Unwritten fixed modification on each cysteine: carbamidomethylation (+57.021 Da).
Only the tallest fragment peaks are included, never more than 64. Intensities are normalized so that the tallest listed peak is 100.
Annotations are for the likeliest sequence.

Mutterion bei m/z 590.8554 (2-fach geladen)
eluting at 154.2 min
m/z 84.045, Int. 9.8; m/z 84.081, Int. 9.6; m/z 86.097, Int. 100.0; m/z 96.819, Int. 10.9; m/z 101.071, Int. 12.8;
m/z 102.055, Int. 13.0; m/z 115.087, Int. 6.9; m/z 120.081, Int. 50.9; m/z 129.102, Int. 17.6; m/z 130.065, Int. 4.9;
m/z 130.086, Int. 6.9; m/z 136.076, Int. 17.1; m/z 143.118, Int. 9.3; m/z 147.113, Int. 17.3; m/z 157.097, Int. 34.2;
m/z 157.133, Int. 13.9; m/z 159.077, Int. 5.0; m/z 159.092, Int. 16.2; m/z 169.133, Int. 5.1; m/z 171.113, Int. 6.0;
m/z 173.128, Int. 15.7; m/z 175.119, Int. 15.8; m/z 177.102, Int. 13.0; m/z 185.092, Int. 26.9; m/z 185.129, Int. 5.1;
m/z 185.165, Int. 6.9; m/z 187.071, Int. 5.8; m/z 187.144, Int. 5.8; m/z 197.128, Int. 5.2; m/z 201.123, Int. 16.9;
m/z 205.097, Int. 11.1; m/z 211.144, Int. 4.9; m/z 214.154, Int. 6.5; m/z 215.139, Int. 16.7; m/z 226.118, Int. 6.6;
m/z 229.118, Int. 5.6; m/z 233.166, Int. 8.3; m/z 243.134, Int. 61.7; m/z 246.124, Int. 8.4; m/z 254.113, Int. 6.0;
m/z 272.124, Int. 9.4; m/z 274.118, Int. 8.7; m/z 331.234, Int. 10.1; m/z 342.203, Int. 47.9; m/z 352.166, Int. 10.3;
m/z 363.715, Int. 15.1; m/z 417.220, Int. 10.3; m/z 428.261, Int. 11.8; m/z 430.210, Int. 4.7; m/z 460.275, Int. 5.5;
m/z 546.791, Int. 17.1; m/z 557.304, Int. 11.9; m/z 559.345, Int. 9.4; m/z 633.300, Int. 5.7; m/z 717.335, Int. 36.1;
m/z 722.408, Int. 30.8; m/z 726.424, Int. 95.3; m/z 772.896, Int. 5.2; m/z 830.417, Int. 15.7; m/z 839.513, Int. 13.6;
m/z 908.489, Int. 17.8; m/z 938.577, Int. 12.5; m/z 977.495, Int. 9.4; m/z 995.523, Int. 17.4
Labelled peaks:
175.119  y1+ +R
417.220  y4+ +GQG
726.424  y7+ +PLV
363.715  y7++
839.513  y8+ +L
938.577  y9+ +V
243.134  b2+ +LE
342.203  b3+ +V
215.139  a2+
84.045  E-H2O immonium
86.097  L/I immonium
101.071  Q immonium
102.055  E immonium
Top hit: LEVLPLVGQGR (high)
Elemental formula: C53H93N15O15
Precursor error: -1.1 ppm
Explained intensity: 40%
Cleavages seen: 5 of 10
Neutral mass: 1179.696 Da

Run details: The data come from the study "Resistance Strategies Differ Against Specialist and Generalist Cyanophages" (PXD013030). Proteins were cut into peptides with trypsin. MS instrument: Q Exactive | fragmentation: HCD.